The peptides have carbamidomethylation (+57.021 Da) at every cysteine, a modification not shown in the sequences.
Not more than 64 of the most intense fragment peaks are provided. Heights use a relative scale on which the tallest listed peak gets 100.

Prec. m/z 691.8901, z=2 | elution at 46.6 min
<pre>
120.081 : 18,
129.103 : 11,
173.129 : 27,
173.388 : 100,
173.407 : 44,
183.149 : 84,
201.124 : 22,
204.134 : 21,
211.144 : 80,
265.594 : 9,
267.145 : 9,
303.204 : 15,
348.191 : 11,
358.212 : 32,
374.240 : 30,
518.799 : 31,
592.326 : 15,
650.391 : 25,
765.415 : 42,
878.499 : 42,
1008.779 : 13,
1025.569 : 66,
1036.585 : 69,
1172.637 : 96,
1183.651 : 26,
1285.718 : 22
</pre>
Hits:
1. PLFFLDYIAVGK, probability 0.99
Mods: none | Calculated monoisotopic mass: 1381.7646 Da | Precursor error: +0.8 ppm | Intensity explained: 62% | Bond coverage: 9 of 11 | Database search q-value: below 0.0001 | Source protein: Phosphoribosylformylglycinamidine cyclo-ligase (purM, A0A0D8FWI1) | Taxon: Ferrimicrobium acidiphilum | Residues whose order the peaks leave open: Y7-I8, G11-K12
Assignments:
204.134 y2
303.204 y3
374.240 y4
650.391 y6
765.415 y7
878.499 y8
1025.569 y9
1172.637 y10
1285.718 y11
211.144 b2
358.212 b3
129.103 y1-18
183.149 a2
348.191 YIA internal
120.081 imm. F

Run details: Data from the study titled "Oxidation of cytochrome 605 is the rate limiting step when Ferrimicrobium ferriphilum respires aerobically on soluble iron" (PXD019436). The sample analysed here came from Ferrimicrobium acidiphilum DSM 19497. Conditions of this sample: run type: fraction series; strain: DSM 19497; material: cells; fraction: basic reverse phase fraction 09. Proteolytic enzyme: trypsin. The fragmentation method was HCD, and the measurements were made on Orbitrap Fusion.